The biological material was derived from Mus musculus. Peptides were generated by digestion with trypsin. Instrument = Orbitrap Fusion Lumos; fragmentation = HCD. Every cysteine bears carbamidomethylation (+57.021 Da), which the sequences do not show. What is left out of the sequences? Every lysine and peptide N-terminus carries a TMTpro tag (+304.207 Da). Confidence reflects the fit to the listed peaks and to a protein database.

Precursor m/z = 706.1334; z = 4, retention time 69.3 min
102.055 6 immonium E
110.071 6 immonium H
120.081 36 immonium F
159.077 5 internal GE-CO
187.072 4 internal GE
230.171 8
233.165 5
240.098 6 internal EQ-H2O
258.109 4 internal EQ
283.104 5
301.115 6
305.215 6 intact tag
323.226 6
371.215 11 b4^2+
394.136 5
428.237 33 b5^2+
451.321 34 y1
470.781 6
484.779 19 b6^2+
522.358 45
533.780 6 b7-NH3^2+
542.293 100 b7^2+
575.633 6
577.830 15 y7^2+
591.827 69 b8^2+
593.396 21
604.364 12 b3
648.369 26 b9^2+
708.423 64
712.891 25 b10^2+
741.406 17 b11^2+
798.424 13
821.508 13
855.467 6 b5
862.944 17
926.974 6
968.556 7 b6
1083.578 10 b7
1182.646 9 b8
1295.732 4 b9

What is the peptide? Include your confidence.
1) LGEHNIDVLEGGEQFIDAEK, probability 0.85
2) other, probability 0.15

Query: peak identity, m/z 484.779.
m/z 484.779: b6^2+, the first 6 residues (LGEHNI), charge 2+.